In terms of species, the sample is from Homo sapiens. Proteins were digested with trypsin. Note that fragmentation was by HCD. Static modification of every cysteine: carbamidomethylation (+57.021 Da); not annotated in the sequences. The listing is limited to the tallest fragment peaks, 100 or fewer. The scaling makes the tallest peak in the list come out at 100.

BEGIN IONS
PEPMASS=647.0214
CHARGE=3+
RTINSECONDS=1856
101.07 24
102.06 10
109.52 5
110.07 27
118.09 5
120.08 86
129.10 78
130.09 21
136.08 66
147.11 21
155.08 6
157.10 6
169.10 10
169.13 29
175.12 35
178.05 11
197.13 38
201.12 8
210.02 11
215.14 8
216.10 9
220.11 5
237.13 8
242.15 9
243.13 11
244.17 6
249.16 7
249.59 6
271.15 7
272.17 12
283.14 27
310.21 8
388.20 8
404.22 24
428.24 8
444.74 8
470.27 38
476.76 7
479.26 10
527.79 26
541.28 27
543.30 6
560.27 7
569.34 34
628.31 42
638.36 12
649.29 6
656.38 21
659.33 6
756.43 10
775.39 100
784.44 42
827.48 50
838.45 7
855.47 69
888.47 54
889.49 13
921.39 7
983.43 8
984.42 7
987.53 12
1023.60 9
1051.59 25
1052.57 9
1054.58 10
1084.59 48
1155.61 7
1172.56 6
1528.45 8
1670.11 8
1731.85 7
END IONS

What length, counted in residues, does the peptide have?
It has 18 residues.

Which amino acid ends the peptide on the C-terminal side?
Arginine, R.

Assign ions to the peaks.
101.07 is imm. Q, 102.06 is imm. E, 110.07 is imm. H, 120.08 is imm. F, 169.10 is internal AP, 169.13 is internal PV-CO, 175.12 is y1, 197.13 is internal PV, 215.14 is internal LE-CO, 216.10 is internal SQ, 243.13 is internal LE, 271.15 is y5++, 310.21 is internal PVI, 388.20 is y7++, 404.22 is y4, 428.24 is b8++, 444.74 is y8++, 470.27 is b4, 476.76 is b9++, 541.28 is y5, 569.34 is b5, 628.31 is y6, 638.36 is b6-H2O, 656.38 is b6, 756.43 is a7, 775.39 is y7, 784.44 is b7, 827.48 is a8, 838.45 is b8-NH3, 855.47 is b8, 888.47 is y8, 987.53 is y9, 1023.60 is a10, 1051.59 is b10, 1084.59 is y10

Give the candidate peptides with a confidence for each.
RALEVSQAPVIFSHSAAR
How sure: 99%